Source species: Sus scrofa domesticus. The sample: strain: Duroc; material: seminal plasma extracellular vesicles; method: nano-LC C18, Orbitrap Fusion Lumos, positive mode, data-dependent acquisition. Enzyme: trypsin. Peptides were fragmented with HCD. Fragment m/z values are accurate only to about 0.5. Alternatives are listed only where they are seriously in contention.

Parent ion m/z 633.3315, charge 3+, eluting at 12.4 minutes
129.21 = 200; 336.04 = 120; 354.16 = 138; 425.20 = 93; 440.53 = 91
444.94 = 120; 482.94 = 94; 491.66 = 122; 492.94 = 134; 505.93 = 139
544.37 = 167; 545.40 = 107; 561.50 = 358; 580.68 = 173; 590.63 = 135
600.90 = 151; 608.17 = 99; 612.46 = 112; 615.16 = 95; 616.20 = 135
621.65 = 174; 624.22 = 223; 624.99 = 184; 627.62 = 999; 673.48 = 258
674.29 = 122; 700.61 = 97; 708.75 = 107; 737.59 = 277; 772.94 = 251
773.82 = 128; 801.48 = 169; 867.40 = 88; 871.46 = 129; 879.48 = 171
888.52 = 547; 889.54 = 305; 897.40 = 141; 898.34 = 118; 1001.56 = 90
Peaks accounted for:
- y4+, 544.37
- y6+ +QE, 801.48
- y7+ +S, 888.52
- y7++, 444.94
- y8+ +I, 1001.56
- y10++ +SA, 580.68
- y13++ +KAD, 737.59
- y14++ +A, 772.94
- y15+++ +H, 561.50
- y16+++ +S, 590.63
- b3+ +ESH, 354.16
- b4+ +A, 425.20
- b6+ +KA, 624.22
- b9+ +DSA, 897.40
- b10++ +I, 505.93
- y1-H2O+, 129.21
- y7-NH3+, 871.46
- b16-H2O++, 867.40
- y5+ or y12++, 673.48
- parent-H2O+++, 627.62
- y7+ iso1, 889.54
Possible identities: {"ESHAKADSAISQEQLRK": 0.99}
Intensity explained: 68% | Bond coverage: 10 of 16 | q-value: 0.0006 | Precursor neutral mass: 1896.973 Da